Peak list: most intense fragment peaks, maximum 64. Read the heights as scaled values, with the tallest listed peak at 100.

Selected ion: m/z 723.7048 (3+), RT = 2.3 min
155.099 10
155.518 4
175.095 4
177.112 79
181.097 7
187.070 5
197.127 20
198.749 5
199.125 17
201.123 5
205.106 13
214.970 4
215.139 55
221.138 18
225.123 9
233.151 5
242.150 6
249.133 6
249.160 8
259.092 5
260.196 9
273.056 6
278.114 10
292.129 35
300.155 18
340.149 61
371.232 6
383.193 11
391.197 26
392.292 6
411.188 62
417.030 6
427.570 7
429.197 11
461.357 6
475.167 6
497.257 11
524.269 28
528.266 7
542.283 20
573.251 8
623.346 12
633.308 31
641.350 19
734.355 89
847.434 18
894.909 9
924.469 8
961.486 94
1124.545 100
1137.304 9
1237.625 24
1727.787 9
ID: EIDALVYQLYNLTDEEIK (0.55); EIDALVYQIYNLTDEEIK (0.40)
Assigned peaks, assuming the first: 187.070 = DA internal | 215.139 = a2 | 225.123 = b2-H2O | 242.150 = QL internal | 259.092 = EE internal | 260.196 = y2 | 278.114 = YN internal | 292.129 = YQ internal | 300.155 = IDA internal | 340.149 = b3-H2O | 371.232 = y3-H2O | 391.197 = VYQ internal | 411.188 = b4-H2O | 429.197 = b4 | 475.167 = TDEE internal | 524.269 = b5-H2O | 542.283 = b5 | 633.308 = y5 | 641.350 = b6 | 734.355 = y6 | 847.434 = y7 | 961.486 = y8 | 1124.545 = y9 | 1237.625 = y10

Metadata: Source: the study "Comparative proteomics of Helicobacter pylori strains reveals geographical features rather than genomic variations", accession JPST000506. Proteins were proteolysed with trypsin.